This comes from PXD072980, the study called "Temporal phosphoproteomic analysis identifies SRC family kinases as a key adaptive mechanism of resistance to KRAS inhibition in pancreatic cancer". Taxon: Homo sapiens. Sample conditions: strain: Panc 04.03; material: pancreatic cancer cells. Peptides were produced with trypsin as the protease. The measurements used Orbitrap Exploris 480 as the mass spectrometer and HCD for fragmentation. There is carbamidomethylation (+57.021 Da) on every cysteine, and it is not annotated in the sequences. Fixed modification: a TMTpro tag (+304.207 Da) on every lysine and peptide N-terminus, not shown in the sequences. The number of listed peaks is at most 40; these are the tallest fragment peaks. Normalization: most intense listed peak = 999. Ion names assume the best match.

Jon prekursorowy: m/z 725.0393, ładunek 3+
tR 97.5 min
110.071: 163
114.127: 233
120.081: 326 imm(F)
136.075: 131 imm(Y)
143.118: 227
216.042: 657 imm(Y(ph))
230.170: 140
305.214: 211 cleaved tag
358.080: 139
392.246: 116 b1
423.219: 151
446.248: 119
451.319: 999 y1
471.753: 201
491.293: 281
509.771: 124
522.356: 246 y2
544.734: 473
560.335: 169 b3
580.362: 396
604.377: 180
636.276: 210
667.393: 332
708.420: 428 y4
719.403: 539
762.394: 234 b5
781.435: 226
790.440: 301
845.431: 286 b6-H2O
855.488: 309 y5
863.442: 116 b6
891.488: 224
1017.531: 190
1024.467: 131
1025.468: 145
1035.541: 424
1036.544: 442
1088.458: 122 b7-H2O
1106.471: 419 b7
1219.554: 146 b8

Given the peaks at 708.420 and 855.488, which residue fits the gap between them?
It works out to 147.068, which fits phenylalanine (F) (residue mass 147.068).

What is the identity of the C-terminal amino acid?
Lysine, i.e. K.

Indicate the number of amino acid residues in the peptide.
14 residues in total.

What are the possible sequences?
SPASDTY[Phospho]IVFGEAK (confidence 0.99)

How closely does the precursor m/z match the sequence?
Error in ppm: -1.9 (calculated m/z 725.0406).

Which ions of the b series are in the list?
b1, b3, b5, b6, b7 and b8.